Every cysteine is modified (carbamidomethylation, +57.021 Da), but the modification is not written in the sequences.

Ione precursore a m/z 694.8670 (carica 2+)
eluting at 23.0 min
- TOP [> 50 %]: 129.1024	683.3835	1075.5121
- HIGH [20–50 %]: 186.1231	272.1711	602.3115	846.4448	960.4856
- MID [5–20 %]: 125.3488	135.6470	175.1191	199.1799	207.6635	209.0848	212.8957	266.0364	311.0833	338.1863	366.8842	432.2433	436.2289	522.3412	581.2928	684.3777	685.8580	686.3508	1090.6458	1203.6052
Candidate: GKKDNYPQSVPR (prob. 99%)
PTMs: none; Elemental formula: C60H97N19O19; Precursor mass error: -1.0 ppm; Source protein: Unconventional myosin-Ic (MYO1C, O00159); Residues: 883-894; Organism: Homo sapiens; Observed mass: 1387.719 Da
What each peak is:
* 175.1191 = y1
* 186.1231 = b2
* 272.1711 = y2
* 602.3115 = y10^2
* 683.3835 = y6
* 685.8580 = precursor-H2O^2
* 686.3508 = precursor-NH3^2
* 846.4448 = y7
* 960.4856 = y8
* 1075.5121 = y9
* 1203.6052 = y10

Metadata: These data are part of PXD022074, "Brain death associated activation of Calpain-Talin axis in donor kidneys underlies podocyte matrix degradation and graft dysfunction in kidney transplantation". Taxonomy: Homo sapiens. enzyme=trypsin. The instrument was Q Exactive HF.